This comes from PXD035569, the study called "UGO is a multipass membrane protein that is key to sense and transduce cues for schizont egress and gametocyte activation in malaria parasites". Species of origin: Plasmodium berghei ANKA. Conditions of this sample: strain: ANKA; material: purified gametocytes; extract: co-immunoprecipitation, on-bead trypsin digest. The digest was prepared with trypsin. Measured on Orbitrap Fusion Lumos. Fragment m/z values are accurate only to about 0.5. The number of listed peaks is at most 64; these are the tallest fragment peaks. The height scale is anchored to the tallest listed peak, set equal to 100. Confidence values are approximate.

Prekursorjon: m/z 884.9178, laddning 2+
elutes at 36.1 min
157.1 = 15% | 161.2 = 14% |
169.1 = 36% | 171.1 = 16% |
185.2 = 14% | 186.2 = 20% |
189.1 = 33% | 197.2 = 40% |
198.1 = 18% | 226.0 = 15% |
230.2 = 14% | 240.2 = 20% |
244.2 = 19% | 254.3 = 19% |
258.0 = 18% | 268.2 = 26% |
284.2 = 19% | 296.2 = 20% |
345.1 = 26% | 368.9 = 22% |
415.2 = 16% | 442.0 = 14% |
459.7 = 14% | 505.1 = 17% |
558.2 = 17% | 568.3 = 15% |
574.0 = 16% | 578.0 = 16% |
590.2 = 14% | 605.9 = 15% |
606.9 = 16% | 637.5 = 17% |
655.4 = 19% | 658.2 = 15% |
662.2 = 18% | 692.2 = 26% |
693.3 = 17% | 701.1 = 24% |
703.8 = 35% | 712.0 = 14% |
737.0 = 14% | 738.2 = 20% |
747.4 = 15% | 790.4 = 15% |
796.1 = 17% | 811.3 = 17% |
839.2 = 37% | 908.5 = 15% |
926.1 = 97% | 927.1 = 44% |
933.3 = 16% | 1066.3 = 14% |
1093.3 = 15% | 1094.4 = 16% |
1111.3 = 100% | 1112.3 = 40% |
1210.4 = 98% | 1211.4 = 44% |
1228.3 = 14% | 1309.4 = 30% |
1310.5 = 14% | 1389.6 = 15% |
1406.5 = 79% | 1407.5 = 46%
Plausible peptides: {"TSSSPVVK[+57.0215]SFNRNEC[+57.0215]": "90%"}
Elemental formula: C72H117N23O27S
Monoisotopic mass: 1767.8210 Da
Mass error: +0.0 ppm
Matched intensity: 52%
Cleavages seen: 10 of 14
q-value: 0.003
Order not shown by the fragments: T1-S2, R12-C15
Fragment annotation: 189.1 [b2]; 258.0 [b3-H2O]; 442.0 [b5-H2O]; 578.0 [y4]; 655.4 [y10++]; 658.2 [b7]; 692.2 [y5]; 703.8 [y11++]; 747.4 [y12++]; 839.2 [y6]; 926.1 [y7]; 927.1 [y7 M+1]; 1093.3 [y8-H2O]; 1111.3 [y8]; 1112.3 [y8 M+1]; 1210.4 [y9]; 1211.4 [y9 M+1]; 1309.4 [y10]; 1310.5 [y10 M+1]; 1406.5 [y11]; 1407.5 [y11 M+1]